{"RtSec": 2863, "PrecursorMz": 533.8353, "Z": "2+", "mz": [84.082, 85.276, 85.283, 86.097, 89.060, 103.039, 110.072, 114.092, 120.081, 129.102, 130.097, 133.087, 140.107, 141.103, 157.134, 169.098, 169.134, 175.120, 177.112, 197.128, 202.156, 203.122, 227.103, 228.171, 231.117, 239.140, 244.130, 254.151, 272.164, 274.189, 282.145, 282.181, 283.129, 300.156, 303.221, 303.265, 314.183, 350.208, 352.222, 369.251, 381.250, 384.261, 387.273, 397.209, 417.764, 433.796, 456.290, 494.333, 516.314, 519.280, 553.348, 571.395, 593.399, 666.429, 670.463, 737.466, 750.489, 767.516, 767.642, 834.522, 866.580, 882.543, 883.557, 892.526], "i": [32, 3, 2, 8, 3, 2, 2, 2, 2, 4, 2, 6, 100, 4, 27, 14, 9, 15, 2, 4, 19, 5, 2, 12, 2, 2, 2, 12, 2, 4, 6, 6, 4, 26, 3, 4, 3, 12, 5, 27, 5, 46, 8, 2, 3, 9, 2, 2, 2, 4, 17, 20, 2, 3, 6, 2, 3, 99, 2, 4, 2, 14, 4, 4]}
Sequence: K[+56.0262]DPVK[+56.0262]IVR 75% / [+56.0262]-KDPVK[+56.0262]IVR 15%
Positional isomers that this scan does not fully resolve.
Fragment annotation (top candidate):
imm(L/I): 86.097
a1: 157.134
int. PV-CO: 169.134
y1: 175.120
int. PV: 197.128
a2: 272.164
y2: 274.189
b2-H2O: 282.145
b2-NH3: 283.129
b2: 300.156
int. PVK[+56.0262]: 381.250
y6++: 384.261
y3: 387.273
b3: 397.209
int. PVK[+56.0262]I: 494.333
y4: 571.395
y5: 670.463
y6-NH3: 750.489
y6: 767.516
y7: 882.543

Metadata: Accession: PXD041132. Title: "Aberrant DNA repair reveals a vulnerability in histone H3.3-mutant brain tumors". The sample under study is from Homo sapiens. Experimental condition: strain: U2OS; material: cells (histone gel bands from total extract). Enzyme used for proteolysis: trypsin. Setup: Q Exactive HF, HCD.